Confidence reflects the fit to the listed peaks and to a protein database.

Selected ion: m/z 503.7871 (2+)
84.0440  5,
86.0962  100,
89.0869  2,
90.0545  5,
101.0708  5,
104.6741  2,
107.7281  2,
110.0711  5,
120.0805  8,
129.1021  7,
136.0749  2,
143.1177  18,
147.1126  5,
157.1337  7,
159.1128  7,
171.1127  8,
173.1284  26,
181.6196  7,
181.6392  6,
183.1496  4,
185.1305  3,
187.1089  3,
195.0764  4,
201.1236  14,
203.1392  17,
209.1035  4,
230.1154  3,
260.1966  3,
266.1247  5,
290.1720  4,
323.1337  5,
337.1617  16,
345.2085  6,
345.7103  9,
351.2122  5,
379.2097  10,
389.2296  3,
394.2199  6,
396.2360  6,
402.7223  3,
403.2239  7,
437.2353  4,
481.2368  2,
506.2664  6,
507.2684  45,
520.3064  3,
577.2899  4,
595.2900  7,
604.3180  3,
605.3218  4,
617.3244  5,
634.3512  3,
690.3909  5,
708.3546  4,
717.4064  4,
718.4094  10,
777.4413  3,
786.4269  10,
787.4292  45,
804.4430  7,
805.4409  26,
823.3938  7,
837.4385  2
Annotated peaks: 90.05 y1 +A; 203.14 y2 +I; 290.17 y3 +S; 171.11 b2 +AV; 379.21 b4 +AH; 507.27 b5 +Q; 604.32 b6 +P; 717.41 b7 +I; 804.44 b8 +S; 402.72 b8++; 185.13 y2-H2O; 786.43 b8-H2O; 143.12 a2; 351.21 a4; 173.13 internal IS-CO; 201.12 internal IS; 209.10 internal AH; 266.12 internal HQ; 337.16 internal AHQ; 84.04 imm Q-NH3; 86.10 imm L/I; 101.07 imm Q; 110.07 imm H
Proposed peptide: AVAHQPISIA 0.99
PTMs: none; Monoisotopic mass: 1005.5607 Da; Mass error: -1.1 ppm; Share of listed intensity explained: 56%; Cleavages seen: 7 of 9; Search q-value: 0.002; Termini: one end was not made by the enzyme

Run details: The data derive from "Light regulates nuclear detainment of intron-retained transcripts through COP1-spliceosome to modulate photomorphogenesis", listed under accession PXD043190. The origin of the sample is Arabidopsis thaliana. Experimental condition: genotype: DCS1 overexpression (YFP tag); treatment: immunoprecipitation bait DCS1 (YFP tag). For digestion, trypsin was used. Recorded with HCD fragmentation (instrument: Orbitrap Fusion).